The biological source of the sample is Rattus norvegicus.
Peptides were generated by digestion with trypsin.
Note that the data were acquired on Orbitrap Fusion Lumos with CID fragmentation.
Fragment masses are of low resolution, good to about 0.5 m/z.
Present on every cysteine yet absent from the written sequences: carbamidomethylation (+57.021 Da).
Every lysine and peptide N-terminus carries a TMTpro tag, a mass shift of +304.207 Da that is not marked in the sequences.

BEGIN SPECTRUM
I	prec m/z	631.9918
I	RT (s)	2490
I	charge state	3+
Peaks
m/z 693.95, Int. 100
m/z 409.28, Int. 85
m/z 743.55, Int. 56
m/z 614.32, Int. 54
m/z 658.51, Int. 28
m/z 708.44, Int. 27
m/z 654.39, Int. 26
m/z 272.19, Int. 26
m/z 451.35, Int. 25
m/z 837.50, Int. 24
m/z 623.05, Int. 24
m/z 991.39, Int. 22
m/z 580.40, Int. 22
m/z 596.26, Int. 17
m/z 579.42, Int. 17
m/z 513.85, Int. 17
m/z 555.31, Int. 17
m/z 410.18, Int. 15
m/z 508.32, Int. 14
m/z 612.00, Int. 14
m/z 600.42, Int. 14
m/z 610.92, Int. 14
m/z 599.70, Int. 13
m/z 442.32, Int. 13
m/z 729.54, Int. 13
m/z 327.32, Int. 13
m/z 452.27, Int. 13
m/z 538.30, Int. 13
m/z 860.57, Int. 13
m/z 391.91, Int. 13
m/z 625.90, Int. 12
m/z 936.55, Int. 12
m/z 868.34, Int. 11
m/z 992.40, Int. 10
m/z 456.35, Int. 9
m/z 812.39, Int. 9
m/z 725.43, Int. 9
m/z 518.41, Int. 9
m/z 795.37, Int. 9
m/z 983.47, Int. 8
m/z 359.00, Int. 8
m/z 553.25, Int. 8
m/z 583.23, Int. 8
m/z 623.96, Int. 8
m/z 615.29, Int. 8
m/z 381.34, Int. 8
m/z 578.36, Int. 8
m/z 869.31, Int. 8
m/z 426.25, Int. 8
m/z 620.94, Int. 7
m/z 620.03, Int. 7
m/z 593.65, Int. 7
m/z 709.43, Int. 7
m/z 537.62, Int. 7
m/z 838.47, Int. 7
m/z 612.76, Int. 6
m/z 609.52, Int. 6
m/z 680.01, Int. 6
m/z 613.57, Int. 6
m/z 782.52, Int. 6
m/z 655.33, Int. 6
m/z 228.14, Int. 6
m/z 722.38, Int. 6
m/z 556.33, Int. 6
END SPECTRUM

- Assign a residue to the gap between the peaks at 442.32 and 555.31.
  The match is leucine or isoleucine (L/I): gap 112.99, residue mass 113.08.

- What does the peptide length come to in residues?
  Length: 13 residues.

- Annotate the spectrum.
  y3 +PHR 409.28 | y4 +V 508.32 | y5 +A 579.42 | y6 +E 708.44 | y7 +C 868.34 | y8 +D 983.47 | y10^2 +QE 620.94 | b1 +H 442.32 | b2 +L 555.31 | b3 +V 654.39 | b4 +Q 782.52 | b4^2 391.91 | b5^2 +E 456.35 | b6^2 +D 513.85 | b8^2 +CE 658.51 | b9^2 +A 693.95 | b10^2 +V 743.55 | b12^2 +PH 860.57 | y10-H2O^2 612.00 | y3 13C 410.18 | b2 13C 556.33 | b3 13C 655.33 | y6 13C 709.43 | y7 13C 869.31

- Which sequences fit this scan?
  - HLVQEDCEAVPHR, 0.99